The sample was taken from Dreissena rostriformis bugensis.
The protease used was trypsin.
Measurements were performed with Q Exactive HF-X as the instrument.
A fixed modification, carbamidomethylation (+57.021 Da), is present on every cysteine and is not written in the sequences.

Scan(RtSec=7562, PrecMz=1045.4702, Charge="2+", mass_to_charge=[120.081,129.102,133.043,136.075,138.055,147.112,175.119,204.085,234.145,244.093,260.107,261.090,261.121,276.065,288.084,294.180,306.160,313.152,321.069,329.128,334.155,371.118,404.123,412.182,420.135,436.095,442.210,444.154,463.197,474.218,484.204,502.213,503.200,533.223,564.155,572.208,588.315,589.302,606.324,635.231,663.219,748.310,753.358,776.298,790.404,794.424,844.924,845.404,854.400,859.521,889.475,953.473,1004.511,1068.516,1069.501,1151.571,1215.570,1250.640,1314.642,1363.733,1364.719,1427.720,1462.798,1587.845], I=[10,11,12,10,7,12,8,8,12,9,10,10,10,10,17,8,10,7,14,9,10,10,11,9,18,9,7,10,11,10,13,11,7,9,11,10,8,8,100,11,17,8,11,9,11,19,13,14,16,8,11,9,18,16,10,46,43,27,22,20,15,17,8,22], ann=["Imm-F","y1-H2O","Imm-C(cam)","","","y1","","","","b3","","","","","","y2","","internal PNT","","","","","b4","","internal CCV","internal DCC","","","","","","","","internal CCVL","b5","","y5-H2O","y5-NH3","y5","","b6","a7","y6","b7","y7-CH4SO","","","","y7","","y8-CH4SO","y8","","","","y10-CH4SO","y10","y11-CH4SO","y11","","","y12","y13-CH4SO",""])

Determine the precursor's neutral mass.
It comes to 2088.926 Da, via (m/z − 1.00728) × 2.

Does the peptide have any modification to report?
Yes, it is modified: oxidation on M13.

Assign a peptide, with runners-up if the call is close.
{"GADCCVLVFDVTM[Oxidation]PNTFK": 0.99}

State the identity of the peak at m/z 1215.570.
m/z 1215.570 = y10; the last 10 residues (FDVTMPNTFK), charge 1+.

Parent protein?
Ras-related protein Rab-7a (DPMN_118695, A0A9D4GKL0, Dreissena polymorpha), residues 80 to 97.

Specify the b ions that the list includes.
b3, b4, b5, b6 and b7.

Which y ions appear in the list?
y1, y2, y5, y6, y7, y8, y10, y11 and y12.